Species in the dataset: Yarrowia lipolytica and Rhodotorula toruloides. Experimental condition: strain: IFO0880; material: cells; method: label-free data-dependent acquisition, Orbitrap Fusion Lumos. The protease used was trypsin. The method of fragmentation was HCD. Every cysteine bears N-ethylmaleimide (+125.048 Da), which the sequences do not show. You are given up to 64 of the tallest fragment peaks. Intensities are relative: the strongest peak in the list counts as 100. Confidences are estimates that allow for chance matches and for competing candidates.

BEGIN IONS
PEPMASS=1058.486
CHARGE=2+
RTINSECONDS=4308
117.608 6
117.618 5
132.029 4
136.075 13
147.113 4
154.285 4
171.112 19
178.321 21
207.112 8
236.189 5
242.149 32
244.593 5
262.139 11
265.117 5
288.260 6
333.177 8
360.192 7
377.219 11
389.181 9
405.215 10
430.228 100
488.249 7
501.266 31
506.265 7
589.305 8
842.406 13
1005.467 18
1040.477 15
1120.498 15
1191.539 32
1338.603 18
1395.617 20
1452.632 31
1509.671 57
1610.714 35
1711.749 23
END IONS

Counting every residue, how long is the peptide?
Its length is 20 residues.

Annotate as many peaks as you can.
m/z 136.08: immonium Y
m/z 147.11: y1
m/z 171.11: b2
m/z 242.15: b3
m/z 262.14: y2
m/z 265.12: int YT
m/z 333.18: y3
m/z 377.22: a4
m/z 405.22: b4
m/z 430.23: y4
m/z 488.25: b5-18
m/z 501.27: y5
m/z 506.27: b5
m/z 589.31: b6-18
m/z 842.41: y7
m/z 1005.47: y8
m/z 1120.50: y9
m/z 1191.54: y10
m/z 1338.60: y11
m/z 1395.62: y12
m/z 1452.63: y13
m/z 1509.67: y14
m/z 1610.71: y15
m/z 1711.75: y16

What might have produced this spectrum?
VAAYTTGGGFADYCIAPADK (prob. 0.99)

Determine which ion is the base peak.
The peak at m/z 430.228 is y4: the last 4 residues (PADK), charge 1+.